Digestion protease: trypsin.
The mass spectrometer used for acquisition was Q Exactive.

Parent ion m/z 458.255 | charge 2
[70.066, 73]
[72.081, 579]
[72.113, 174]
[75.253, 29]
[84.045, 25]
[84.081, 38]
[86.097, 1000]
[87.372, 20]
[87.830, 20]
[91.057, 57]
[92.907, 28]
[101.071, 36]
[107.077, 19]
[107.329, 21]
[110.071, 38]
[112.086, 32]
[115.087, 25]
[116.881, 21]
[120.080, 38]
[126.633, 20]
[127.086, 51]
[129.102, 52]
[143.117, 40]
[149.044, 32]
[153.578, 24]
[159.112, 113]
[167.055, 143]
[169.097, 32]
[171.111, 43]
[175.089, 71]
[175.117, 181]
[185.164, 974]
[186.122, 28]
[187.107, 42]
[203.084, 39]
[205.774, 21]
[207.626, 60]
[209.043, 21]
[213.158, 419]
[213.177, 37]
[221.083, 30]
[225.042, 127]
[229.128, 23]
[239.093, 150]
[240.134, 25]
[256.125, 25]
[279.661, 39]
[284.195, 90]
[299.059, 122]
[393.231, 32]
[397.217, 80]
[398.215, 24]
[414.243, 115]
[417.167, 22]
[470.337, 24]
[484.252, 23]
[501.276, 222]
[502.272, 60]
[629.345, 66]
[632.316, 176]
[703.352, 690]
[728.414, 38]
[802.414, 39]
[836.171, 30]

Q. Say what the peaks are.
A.
175.117 y1 +R
414.243 y4 +PAA
207.626 y4++
501.276 y5 +S
632.316 y6 +M
703.352 y7 +A
802.414 y8 +V
213.158 b2 +LV
284.195 b3 +A
502.272 b5 +MS
229.128 y2-NH3
397.217 y4-NH3
484.252 b5-H2O
185.164 a2
143.117 internal VA-CO
169.097 internal PA
171.111 internal VA
175.089 internal AM-CO
203.084 internal AM
240.134 internal PAA
256.125 internal SPA
70.066 imm. P
72.081 imm. V
86.097 imm. L/I
112.086 imm. R-NH3

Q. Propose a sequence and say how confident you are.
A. LVAMSPAAR [0.99]